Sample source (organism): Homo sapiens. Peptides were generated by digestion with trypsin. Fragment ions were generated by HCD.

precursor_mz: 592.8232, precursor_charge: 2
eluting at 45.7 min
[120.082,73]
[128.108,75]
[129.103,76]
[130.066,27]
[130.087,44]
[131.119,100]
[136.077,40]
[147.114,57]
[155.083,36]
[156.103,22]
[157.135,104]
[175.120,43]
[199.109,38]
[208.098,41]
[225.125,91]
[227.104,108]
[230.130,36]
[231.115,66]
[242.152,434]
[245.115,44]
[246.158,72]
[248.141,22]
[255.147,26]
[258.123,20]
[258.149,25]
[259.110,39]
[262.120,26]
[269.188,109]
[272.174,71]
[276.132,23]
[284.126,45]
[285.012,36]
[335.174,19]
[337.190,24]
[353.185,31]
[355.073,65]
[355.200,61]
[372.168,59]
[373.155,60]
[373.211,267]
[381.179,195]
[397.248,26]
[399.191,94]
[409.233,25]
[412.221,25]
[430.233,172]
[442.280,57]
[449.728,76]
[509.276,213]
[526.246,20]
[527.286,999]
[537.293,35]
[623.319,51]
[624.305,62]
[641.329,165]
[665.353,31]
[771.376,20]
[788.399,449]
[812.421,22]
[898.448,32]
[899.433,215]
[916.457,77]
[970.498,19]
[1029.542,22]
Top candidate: [Acetyl]-IIQFNPGPEK, 99%
Calculated monoisotopic mass: 1183.6237 Da
Explained intensity: 75%
Cleavages seen: 8 of 9
Taxon: Homo sapiens
Residues whose order the peaks leave open: P8-E9
Fragment ions:
527.286 y5
788.399 y7
242.152 int IQ
373.211 y3
899.433 y8-NH3
509.276 y5-H2O
381.179 int PGPE
430.233 y4
641.329 y6
269.188 b2
227.104 int PE
916.457 y8
129.103 y1-H2O
449.728 y8-H2O^2+
128.108 a1
120.082 imm(F)
624.305 y6-NH3
355.200 y3-H2O
147.114 y1
623.319 y6-H2O
284.126 int GPE
130.087 y1-NH3
199.109 int PE-CO
155.083 int PG
898.448 y8-H2O
262.120 int FN
397.248 b3
258.149 y2-H2O
412.221 y4-H2O
156.103 b1
1029.542 y9
771.376 y7-NH3